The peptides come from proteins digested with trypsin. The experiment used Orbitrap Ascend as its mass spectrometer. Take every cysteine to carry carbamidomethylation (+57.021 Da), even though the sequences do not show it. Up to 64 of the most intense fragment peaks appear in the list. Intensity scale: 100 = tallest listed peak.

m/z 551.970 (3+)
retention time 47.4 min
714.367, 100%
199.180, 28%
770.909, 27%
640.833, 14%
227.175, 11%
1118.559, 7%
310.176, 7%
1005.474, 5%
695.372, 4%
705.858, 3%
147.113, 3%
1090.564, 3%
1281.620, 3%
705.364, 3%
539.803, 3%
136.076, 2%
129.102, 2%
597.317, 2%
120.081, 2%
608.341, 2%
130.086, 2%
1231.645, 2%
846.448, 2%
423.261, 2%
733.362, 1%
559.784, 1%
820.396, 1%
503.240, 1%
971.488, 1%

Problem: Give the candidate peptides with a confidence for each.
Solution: ILFSDRNISGQIYK
Match confidence: very high

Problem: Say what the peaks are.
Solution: 120.081: imm(F), 129.102: y1-18, 130.086: y1-17, 136.076: imm(Y), 147.113: y1, 199.180: a2, 227.175: b2, 310.176: y2, 423.261: y3, 539.803: y9^2, 597.317: y10^2, 608.341: y5, 640.833: y11^2, 695.372: y6, 705.364: y12-18^2, 705.858: y12-17^2, 714.367: y12^2, 770.909: y13^2, 846.448: b7, 1231.645: b11